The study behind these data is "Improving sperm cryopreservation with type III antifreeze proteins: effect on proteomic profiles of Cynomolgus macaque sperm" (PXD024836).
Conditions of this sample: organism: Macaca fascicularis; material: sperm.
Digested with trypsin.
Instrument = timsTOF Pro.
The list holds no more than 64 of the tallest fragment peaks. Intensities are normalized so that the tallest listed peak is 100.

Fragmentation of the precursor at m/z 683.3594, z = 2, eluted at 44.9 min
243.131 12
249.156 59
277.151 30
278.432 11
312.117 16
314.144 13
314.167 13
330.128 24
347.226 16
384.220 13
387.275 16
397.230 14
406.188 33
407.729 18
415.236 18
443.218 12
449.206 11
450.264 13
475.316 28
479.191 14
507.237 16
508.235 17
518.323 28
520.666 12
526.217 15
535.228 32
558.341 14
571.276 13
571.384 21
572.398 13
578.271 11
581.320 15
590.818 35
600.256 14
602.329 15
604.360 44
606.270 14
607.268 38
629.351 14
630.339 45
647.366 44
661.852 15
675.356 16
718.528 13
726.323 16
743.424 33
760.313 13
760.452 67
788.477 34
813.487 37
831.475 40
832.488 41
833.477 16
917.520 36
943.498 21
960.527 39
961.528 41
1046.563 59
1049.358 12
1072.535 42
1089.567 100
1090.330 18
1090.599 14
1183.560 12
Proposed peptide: YIEEAIEK[Carbamyl]LSK
Certainty: 0.90
Mods: carbamylation on K8 | Theoretical neutral mass: 1364.7187 Da | Mass error: -10.6 ppm | Explained intensity: 42% | Measured neutral mass: 1364.704 Da | Order not fixed by the main ion series: Y1-I2, E4-A5, L9-K11
Annotated peaks: 249.156 is a2, 277.151 is b2, 312.117 is int EEA-H2O, 314.167 is int EAI, 330.128 is int EEA, 347.226 is y3, 407.729 is y7-NH3++, 518.323 is y4, 606.270 is b5, 629.351 is y5-H2O, 630.339 is y5-NH3, 647.366 is y5, 743.424 is y6-NH3, 760.452 is y6, 943.498 is y8-NH3, 960.527 is y8, 961.528 is y8 M+1, 1072.535 is y9-NH3, 1089.567 is y9